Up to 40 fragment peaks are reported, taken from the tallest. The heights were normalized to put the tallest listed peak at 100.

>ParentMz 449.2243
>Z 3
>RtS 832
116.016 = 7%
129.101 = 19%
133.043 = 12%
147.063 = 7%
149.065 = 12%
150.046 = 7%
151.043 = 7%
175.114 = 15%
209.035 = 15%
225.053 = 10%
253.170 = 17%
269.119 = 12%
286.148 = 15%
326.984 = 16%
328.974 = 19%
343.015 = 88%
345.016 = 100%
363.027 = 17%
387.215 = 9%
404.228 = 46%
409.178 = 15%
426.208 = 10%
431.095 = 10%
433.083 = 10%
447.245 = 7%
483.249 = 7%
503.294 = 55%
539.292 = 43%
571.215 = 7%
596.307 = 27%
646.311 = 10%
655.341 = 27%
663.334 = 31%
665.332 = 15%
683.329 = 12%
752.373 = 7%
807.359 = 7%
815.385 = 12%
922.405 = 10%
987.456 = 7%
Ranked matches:
#1 IRGPDGSC(+57.02)VTQR, 99%
Mods: carbamidomethylation on C8
Calculated mass: 1344.6568 Da
Share of listed intensity explained: 36%
Bonds covered: 6 of 11
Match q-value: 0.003
Protein: Pyridoxal kinase (PDXK, G1U2B5)
Residues: 207-218
Organism: Oryctolagus cuniculus
Measured neutral mass: 1344.651 Da
Stretches of unproven order: I1-P4, T10-R12
What each peak is: 133.043 immonium C(cam), 253.170 b2-NH3+, 286.148 y2-NH3+, 404.228 y3+, 426.208 int. RGPD, 503.294 y4+, 539.292 b5+, 596.307 b6+, 663.334 y5+, 665.332 b7-H2O+, 922.405 y8+

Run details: Organism(s): Oryctolagus cuniculus. Digested with trypsin. The instrument in this experiment was TripleTOF 5600.